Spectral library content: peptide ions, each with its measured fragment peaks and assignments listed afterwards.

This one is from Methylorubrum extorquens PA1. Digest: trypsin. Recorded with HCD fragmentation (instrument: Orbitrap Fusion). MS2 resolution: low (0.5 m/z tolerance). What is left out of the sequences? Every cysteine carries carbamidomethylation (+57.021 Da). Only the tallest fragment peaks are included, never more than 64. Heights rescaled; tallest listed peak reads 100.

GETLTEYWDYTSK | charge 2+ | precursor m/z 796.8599
130.3[8.7],141.1[8.0],159.1[14.8],187.2[74.5] "b2",197.1[10.2],203.2[9.5],215.2[7.2],219.2[11.1],231.1[10.6],234.1[19.8] "y2"
244.1[11.0],246.3[9.6],270.1[68.8] "b3-H2O",272.9[7.5],288.1[100.0] "b3",289.1[7.4],325.2[7.4],335.1[18.3] "y3",355.1[21.9],356.1[8.2]
357.1[7.6],372.2[12.2],373.2[9.6],383.2[17.1] "b4-H2O",394.2[19.3],399.1[7.3],440.3[10.9],462.2[11.6],465.2[11.8],467.4[8.5]
474.0[8.0],498.2[25.5] "y4",502.0[7.5],531.2[7.9],566.2[13.2],578.6[14.4],595.5[12.5],613.4[54.2] "y5",614.3[14.3] "y5 isotope",638.1[8.4]
644.3[8.6],677.2[7.7],686.2[9.5],695.0[32.9] "y11-H2O++",779.0[7.2],783.8[8.7],787.4[7.5],799.5[43.6] "y6",800.6[12.0] "y6 isotope",806.4[7.8]
810.7[16.6],812.5[12.4],813.4[8.4],865.5[8.8],871.0[7.4],962.5[78.9] "y7",963.6[15.8] "y7 isotope",1073.4[7.8] "y8-H2O",1091.5[36.2] "y8",1092.5[22.4] "y8 isotope"
1118.9[12.1],1156.5[8.7],1192.6[98.9] "y9",1193.7[15.5] "y9 isotope"
Confidence: 99%

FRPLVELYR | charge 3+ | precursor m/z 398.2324
115.2[8.0],116.2[8.2],120.1[20.4],129.2[13.9],130.2[20.3],136.1[37.7] "immonium Y",157.1[8.6] "y1-H2O",158.1[13.1] "y1-NH3",171.0[10.5],173.1[16.0]
175.1[69.1] "y1",176.1[7.6],183.2[12.2],197.1[17.1],201.1[12.8] "b3++",206.1[10.8],211.3[8.5],215.2[13.4],229.2[10.4],243.7[70.7]
249.2[9.5],267.1[11.7],271.1[11.2],282.2[7.5],285.8[21.5],287.1[43.5] "b2-NH3",288.2[15.7],293.1[13.1],293.8[10.0],302.0[9.0]
304.1[29.4] "b2",319.1[16.4],321.1[28.2] "y2-NH3",338.1[46.5] "y2",339.1[11.9],340.1[8.0],360.3[7.8],364.4[7.1],383.2[9.1],401.3[8.0] "b3"
451.2[53.8] "y3",452.3[20.5] "y3 isotope",460.3[12.7],473.2[9.9],486.3[74.4],487.3[28.3],514.3[100.0] "b4",515.3[45.2] "b4 isotope",562.3[38.1],563.3[12.8]
564.4[7.4],580.3[71.8] "y4",581.3[24.9] "y4 isotope",585.4[30.3],586.4[16.9],613.5[30.3] "b5",614.5[14.0] "b5 isotope",630.3[8.2],635.4[9.7],664.5[9.8]
705.3[7.2],714.6[8.7],742.5[8.7] "b6",743.5[8.5]
Confidence: 99%